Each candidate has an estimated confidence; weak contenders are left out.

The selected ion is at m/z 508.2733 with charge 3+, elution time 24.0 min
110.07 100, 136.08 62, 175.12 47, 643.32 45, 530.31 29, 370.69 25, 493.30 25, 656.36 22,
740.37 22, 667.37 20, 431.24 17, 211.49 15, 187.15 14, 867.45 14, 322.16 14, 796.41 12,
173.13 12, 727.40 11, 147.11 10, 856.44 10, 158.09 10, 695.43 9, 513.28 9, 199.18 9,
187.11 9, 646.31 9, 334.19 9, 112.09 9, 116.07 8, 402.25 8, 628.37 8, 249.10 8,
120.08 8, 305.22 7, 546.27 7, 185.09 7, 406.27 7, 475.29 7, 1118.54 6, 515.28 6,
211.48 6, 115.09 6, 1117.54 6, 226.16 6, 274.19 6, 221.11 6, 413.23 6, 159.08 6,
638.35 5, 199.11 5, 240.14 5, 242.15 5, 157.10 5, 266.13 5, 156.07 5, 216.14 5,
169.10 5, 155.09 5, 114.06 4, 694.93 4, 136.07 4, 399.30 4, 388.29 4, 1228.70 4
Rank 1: [TMTpro]-TSYAQ[Deamidated]HQQVR (0.99)
Elemental formula: C59[13C]7H104N18[15N]2O21
Precursor mass error: +7.9 ppm
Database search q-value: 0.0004
Precursor neutral mass: 1521.798 Da
Order not fixed by the main ion series: none
Ion assignments:
110.07 100 imm H, 136.08 62 imm Y, 175.12 47 y1, 643.32 45 unassigned, 530.31 29 y4, 370.69 25 unassigned, 493.30 25 b2, 656.36 22 b3,
740.37 22 unassigned, 667.37 20 y5, 431.24 17 unassigned, 211.49 15 unassigned, 187.15 14 unassigned, 867.45 14 y7, 322.16 14 unassigned, 796.41 12 y6,
173.13 12 unassigned, 727.40 11 b4, 147.11 10 unassigned, 856.44 10 b5, 158.09 10 y1-17, 695.43 9 unassigned, 513.28 9 y4-17, 199.18 9 unassigned,
187.11 9 unassigned, 646.31 9 unassigned, 334.19 9 y5(2+), 112.09 9 imm R-17, 116.07 8 unassigned, 402.25 8 y3, 628.37 8 a3, 249.10 8 unassigned,
120.08 8 unassigned, 305.22 7 whole tag, 546.27 7 unassigned, 185.09 7 unassigned, 406.27 7 b1, 475.29 7 b2-18, 1118.54 6 y9 13C, 515.28 6 unassigned,
211.48 6 unassigned, 115.09 6 unassigned, 1117.54 6 y9, 226.16 6 unassigned, 274.19 6 y2, 221.11 6 unassigned, 413.23 6 unassigned, 159.08 6 unassigned,
638.35 5 b3-18, 199.11 5 unassigned, 240.14 5 unassigned, 242.15 5 unassigned, 157.10 5 unassigned, 266.13 5 int. HQ, 156.07 5 unassigned, 216.14 5 unassigned,
169.10 5 unassigned, 155.09 5 unassigned, 114.06 4 unassigned, 694.93 4 unassigned, 136.07 4 unassigned, 399.30 4 unassigned, 388.29 4 unassigned, 1228.70 4 unassigned

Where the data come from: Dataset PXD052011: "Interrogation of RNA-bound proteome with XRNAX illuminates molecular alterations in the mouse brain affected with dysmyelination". The biological source of the sample is Mus musculus. Sample details: material: whole brain. Digested with trypsin. Spectra from Q Exactive HF-X, fragmentation method HCD.